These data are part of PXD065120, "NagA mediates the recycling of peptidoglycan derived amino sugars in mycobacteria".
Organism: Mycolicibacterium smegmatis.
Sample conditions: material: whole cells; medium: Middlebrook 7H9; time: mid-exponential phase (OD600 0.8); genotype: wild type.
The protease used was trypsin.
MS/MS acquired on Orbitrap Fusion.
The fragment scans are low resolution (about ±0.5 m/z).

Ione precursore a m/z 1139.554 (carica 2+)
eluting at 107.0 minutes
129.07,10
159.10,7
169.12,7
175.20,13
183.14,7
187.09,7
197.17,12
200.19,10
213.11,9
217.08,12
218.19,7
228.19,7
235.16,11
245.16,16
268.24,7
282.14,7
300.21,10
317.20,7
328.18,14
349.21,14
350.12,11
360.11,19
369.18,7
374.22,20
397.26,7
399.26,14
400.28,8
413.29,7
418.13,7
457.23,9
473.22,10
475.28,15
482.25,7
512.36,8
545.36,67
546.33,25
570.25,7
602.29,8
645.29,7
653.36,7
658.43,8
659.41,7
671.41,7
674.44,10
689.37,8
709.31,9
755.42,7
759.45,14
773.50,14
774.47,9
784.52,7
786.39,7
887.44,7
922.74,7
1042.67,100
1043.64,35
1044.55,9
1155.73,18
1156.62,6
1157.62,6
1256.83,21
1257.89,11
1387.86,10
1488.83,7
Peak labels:
* 218.19 = y2 +AK
* 349.21 = y3 +M
* 545.36 = y5 +PV
* 658.43 = y6 +I
* 759.45 = y7 +T
* 1044.55 = y10 +DAV
* 235.16 = b2 +M[Oxidation]S
* 350.12 = b3 +D
* 709.31 = b6 +PDM[Oxidation]
* 129.07 = y1-H2O
* 200.19 = y2-H2O
* 217.08 = b2-H2O
* 546.33 = y5 isotope
Proposed sequence: M[Oxidation]SDPDM[Oxidation]IEGIIDAVTIPVMAK
Est. probability: 0.99
Chemical formula: C97H164N22O34S3
Backbone bonds with an ion: 9 of 20
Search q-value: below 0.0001
Protein: Pyridoxal 5'-phosphate synthase subunit PdxS (pdxS, A0QWG8)
Location: 70-90
Neutral mass: 2277.093 Da